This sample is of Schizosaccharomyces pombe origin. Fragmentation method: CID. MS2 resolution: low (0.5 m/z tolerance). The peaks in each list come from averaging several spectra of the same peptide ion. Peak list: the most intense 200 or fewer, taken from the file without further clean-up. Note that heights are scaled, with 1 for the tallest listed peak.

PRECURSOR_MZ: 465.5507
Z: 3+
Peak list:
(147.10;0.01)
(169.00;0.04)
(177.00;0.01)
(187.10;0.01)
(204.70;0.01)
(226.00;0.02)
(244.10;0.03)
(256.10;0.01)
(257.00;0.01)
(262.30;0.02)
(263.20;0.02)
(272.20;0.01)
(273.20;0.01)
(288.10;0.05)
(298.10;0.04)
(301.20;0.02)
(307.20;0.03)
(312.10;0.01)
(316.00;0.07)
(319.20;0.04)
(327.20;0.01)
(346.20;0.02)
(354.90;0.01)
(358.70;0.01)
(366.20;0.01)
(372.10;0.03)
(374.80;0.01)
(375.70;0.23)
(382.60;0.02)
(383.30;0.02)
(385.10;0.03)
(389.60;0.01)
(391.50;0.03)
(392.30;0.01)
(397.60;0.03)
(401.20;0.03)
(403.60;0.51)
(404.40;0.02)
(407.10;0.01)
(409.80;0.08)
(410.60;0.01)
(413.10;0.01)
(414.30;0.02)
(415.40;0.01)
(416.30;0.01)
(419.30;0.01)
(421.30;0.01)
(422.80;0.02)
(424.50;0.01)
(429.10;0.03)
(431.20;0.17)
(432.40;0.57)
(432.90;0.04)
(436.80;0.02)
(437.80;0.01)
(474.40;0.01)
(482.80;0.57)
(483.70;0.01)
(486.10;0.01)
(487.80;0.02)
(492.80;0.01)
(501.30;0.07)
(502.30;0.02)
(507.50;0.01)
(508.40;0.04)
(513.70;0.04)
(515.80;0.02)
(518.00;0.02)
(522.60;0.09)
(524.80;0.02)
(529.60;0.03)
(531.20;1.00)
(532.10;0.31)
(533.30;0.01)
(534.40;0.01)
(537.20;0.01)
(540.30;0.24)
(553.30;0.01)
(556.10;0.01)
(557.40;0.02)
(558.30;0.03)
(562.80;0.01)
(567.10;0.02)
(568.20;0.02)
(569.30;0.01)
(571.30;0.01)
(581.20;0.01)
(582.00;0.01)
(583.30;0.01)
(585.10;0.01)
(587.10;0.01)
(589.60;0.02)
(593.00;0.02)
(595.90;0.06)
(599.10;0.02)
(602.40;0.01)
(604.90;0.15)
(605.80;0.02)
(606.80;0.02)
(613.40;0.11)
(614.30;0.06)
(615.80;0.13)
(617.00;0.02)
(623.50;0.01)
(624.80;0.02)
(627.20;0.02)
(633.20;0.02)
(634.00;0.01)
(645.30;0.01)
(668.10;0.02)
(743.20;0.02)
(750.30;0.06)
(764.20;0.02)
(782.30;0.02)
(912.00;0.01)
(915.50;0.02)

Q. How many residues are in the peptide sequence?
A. Its length is 12 residues.

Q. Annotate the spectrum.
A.
  319.20 y3
  613.40 y5
  750.30 y6
  375.70 y6++
  432.40 y7++
  482.80 y8++
  540.30 y9++
  409.80 y10+++
  169.00 b2
  316.00 b3
  431.20 b4
  782.30 b7
  244.10 y2-H2O
  301.20 y3-H2O
  531.20 y9-H2O++
  604.90 y10-H2O++
  403.60 y10-H2O+++
  627.20 b6-H2O
  615.80 b11-H2O++
  288.10 a3

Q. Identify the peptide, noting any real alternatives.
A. E[-18.0106]GFDTIHFFGDK (99%)

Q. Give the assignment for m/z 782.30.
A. m/z 782.30 is labelled b7, which refers to the first 7 residues (EGFDTIH), charge 1+.

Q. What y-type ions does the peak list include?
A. y3, y5, y6, y7, y8, y9 and y10.

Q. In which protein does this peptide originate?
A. Phosphomannomutase (pmm1, Q9UTJ2), residues 209 to 220.